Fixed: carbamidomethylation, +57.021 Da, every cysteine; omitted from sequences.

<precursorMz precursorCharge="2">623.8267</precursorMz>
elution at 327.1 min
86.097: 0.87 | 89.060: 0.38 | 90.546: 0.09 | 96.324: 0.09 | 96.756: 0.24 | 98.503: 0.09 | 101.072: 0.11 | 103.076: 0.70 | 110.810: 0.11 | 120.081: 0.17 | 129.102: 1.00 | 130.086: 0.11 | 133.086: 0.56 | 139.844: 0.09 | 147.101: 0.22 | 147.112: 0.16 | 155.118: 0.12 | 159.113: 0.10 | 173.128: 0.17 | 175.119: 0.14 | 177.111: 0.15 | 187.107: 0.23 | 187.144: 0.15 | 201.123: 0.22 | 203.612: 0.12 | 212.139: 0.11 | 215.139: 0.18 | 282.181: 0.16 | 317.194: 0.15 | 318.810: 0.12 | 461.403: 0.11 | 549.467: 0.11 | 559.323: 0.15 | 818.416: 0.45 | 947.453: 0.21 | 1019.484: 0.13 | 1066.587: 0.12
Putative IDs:
1) LSVECVELAAR	99%
Mods: only the fixed ones; Monoisotopic mass: 1245.6387 Da; Mass error: +0.1 ppm; Matched intensity: 30%; Neutral mass: 1245.639 Da
Ions assigned: y1 (175.119) | y3 (317.194) | y5 (559.323) | y7 (818.416) | y8 (947.453) | b2 (201.123) | b3-H2O (282.181) | a2 (173.128) | immonium L/I (86.097)

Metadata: Organism of origin: Trichoplax sp. H2. Sample details: material: whole animals. Proteins were cut into peptides with trypsin. MS2 spectra: HCD, acquired on Q Exactive.